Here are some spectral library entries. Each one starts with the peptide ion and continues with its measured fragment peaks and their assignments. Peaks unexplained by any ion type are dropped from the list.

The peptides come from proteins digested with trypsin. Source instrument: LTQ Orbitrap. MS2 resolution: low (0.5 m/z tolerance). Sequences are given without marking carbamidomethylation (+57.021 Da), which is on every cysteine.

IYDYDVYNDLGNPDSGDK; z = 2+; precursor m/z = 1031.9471
(406.22,11) [y4]
(600.35,6) [y6-H2O]
(618.30,100) [y6]
(619.43,20) [y6 isotope]
(652.20,6) [b5-H2O]
(670.34,7) [b5]
(732.41,32) [y7]
(733.47,10) [y7 isotope]
(751.39,5) [b6-H2O]
(769.39,27) [b6]
(770.41,7) [b6 isotope]
(789.33,59) [y8]
(790.37,15) [y8 isotope]
(894.10,14) [y16 2+]
(902.49,21) [y9]
(903.54,4) [y9 isotope]
(932.43,27) [b7]
(933.62,10) [b7 isotope]
(1017.56,22) [y10]
(1023.40,86) [p-H2O 2+]
(1131.55,36) [y11]
(1132.65,13) [y11 isotope]
(1256.61,10) [b10-H2O]
(1274.50,40) [b10]
(1275.50,22) [b10 isotope]
(1294.64,56) [y12]
(1295.60,21) [y12 isotope]
(1314.48,6) [b11-NH3]
(1315.39,4) [b11-NH3 isotope]
(1331.59,21) [b11]
(1332.72,6) [b11 isotope]
(1393.56,22) [y13]
(1394.75,6) [y13 isotope]
(1428.61,19) [b12-NH3]
(1429.55,8) [b12-NH3 isotope]
(1445.66,66) [b12]
(1446.60,35) [b12 isotope]
(1508.72,11) [y14]
(1509.64,6) [y14 isotope]
(1657.69,11) [b14]
(1658.69,11) [b14 isotope]
(1727.73,4) [b15-NH3]
(1744.70,6) [b15]
(1745.87,5) [b15 isotope]
Match confidence: 0.99

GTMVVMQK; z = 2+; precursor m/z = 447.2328
(159.02,3) [b2]
(275.30,2) [y2]
(368.45,13) [y6 2+]
(406.38,9) [y3]
(438.53,100) [p-H2O 2+]
(470.30,2) [b5-H2O]
(488.11,9) [b5]
(489.28,1) [b5 isotope]
(505.39,14) [y4]
(506.50,3) [y4 isotope]
(604.51,14) [y5]
(605.44,2) [y5 isotope]
(619.38,5) [b6]
(735.40,15) [y6]
(736.56,5) [y6 isotope]
(747.38,5) [b7]
(748.39,2) [b7 isotope]
Match confidence: 0.99

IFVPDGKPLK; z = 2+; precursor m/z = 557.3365
(233.32,14) [a2]
(242.32,2) [y2-H2O]
(261.20,30) [b2]
(360.20,15) [b3]
(427.41,24) [y8 2+]
(542.44,10) [y5]
(543.35,3) [y5 isotope]
(657.52,3) [y6]
(754.45,100) [y7]
(755.45,12) [y7 isotope]
(853.53,20) [y8]
(854.55,5) [b8]
Match confidence: 0.99

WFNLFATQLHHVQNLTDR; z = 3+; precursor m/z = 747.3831
(448.18,10) [b3]
(616.85,7) [y10 2+]
(636.77,23) [y16 3+]
(698.46,10) [b11 2+]
(731.68,19) [y12 2+]
(767.08,22) [y13 2+]
(840.74,78) [y14 2+]
(897.16,39) [y15 2+]
(954.03,100) [y16 2+]
(1027.81,23) [y17 2+]
(1033.44,39) [b17 2+]
Match confidence: 0.99

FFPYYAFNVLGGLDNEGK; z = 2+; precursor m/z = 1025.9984
(430.23,2) [y4-NH3]
(562.35,15) [y5]
(718.46,9) [b5]
(732.33,22) [y7]
(733.40,7) [y7 isotope]
(789.36,56) [y8 or b6]
(879.22,100) [y16 2+]
(902.67,21) [y9]
(903.63,7) [y9 isotope]
(936.60,6) [b7]
(1001.61,6) [y10]
(1017.34,37) [p-H2O 2+]
(1115.48,14) [y11]
(1116.53,3) [y11 isotope]
(1149.54,11) [b9]
(1262.65,52) [y12]
(1263.74,24) [y12 isotope]
(1319.68,17) [b11]
(1320.56,4) [b11 isotope]
(1333.75,5) [y13]
(1359.72,3) [b12-NH3]
(1489.83,17) [b13]
(1490.76,7) [b13 isotope]
(1496.89,4) [y14]
(1497.91,4) [y14 isotope]
(1604.81,5) [b14]
(1605.89,5) [b14 isotope]
(1847.89,10) [b16]
(1848.94,4) [b16 isotope]
Match confidence: 0.99